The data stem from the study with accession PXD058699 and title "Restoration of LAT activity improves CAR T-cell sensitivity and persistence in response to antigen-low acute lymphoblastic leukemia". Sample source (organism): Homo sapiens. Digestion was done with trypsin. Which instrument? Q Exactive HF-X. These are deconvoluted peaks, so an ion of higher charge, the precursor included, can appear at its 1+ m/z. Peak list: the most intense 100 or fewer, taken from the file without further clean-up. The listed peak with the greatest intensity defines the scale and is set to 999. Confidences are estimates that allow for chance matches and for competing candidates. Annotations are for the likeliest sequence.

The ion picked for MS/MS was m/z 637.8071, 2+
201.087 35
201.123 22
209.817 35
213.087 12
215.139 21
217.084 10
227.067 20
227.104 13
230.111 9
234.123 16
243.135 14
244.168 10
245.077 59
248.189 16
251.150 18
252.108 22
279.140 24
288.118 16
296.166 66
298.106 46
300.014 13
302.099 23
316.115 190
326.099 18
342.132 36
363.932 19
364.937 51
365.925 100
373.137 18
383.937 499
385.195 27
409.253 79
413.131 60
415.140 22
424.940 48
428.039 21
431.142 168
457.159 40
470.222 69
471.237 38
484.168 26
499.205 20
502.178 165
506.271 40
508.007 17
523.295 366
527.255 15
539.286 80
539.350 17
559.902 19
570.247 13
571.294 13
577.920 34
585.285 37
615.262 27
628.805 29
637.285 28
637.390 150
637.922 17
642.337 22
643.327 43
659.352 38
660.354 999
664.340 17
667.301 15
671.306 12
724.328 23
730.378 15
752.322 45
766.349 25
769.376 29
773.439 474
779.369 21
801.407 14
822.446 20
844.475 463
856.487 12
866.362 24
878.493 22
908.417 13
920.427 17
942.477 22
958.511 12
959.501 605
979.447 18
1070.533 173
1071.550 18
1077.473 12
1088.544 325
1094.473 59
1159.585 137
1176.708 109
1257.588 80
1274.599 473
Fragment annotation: 201.09 AE internal, 217.08 ED-CO internal, 227.07 ED-H2O internal, 245.08 ED internal, 251.15 LH internal, 252.11 HN internal, 279.14 y2-NH3, 288.12 a3, 296.17 y2, 298.11 b3-H2O, 316.12 b3, 409.25 y3, 413.13 b4-H2O, 431.14 b4, 484.17 b5-H2O, 502.18 b5, 506.27 y4-NH3, 523.30 y4, 571.29 y10-H2O²⁺, 615.26 b6, 628.81 precursor-H2O²⁺, 642.34 y5-H2O, 643.33 y5-NH3, 660.35 y5, 724.33 a7, 752.32 b7, 773.44 y6, 844.48 y7, 866.36 b8, 942.48 y8-NH3, 959.50 y8, 979.45 b9, 1070.53 y9-H2O, 1088.54 y9, 1094.47 b10, 1159.59 y10
Putative peptide: DAEDALHNLDR[Label:13C(6)] 99%
Modifications: a heavy SILAC label on R11 | Monoisotopic mass: 1273.5994 Da | Error: +0.2 ppm | From protein: Serine/arginine-rich splicing factor 10 (SRSF10, O75494) | Position in protein: 63-73 | Precursor neutral mass: 1273.600 Da